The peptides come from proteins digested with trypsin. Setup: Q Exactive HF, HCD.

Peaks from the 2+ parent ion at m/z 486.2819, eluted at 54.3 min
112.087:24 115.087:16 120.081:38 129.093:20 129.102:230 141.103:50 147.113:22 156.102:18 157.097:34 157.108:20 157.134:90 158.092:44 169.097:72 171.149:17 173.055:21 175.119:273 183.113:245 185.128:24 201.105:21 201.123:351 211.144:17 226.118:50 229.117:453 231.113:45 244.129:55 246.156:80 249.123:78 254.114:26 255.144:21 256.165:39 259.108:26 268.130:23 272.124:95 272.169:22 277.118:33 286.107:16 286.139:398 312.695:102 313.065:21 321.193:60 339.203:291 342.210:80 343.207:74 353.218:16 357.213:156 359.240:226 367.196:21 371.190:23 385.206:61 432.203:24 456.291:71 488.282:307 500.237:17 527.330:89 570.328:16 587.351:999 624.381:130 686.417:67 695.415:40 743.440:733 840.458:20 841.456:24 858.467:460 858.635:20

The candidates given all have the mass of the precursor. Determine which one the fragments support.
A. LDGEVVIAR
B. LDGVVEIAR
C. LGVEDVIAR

Answer: B (LDGVVEIAR). Matched b and y ions stand at 8 for A, 11 for B and 4 for C.

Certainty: firm
Peak assignments:
y5	587.351
y7	743.440
y8	858.467
b2	229.117
b3	286.139
a2	201.123
y4	488.282
y1	175.119
internal GV-CO	129.102
y3	359.240
a4	357.213
internal DGV	272.124
internal IA-CO	157.134
y2	246.156
y3-NH3	342.210
y6	686.417
b4	385.206
y1-NH3	158.092
internal GVV	256.165
internal GV	157.097
imm. R-NH3	112.087
internal IA	185.128
b3-H2O	268.130
internal DGVV	371.190
b4-H2O	367.196
internal DG	173.055
y1-H2O	157.108
y8-H2O	840.458
y5-NH3	570.328